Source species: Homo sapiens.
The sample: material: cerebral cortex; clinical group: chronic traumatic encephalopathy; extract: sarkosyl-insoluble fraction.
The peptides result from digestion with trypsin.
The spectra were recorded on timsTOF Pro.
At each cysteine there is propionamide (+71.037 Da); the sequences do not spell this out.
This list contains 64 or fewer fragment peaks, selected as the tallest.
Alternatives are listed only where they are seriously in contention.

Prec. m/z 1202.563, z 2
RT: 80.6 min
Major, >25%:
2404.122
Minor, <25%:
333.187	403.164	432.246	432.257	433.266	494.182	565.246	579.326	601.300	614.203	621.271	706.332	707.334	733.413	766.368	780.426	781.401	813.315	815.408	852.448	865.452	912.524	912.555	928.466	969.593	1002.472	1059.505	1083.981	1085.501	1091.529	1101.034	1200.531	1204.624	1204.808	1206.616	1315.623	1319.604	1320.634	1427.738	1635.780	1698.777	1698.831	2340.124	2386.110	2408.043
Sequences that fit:
1. LCDFGVSGQLIDSM[+15.9949]ANSFVGTR	fairly confident
Mods: oxidation on M14
Monoisotopic mass: 2403.1199 Da
Share of listed intensity explained: 68%
Backbone bonds with an ion: 8 of 21
Precursor neutral mass: 2403.111 Da
Stretches of unproven order: L1-D3, F4-V6, S7-L10, S13-S17, G20-R22
Ion assignments:
ion	m/z
y3	333.187
b3	403.164
y4	432.257
y5	579.326
b6	706.332
y10	1085.501
b10	1091.529
y11	1200.531
b11	1204.624
b12	1319.604
y16	1698.831
precursor	2404.122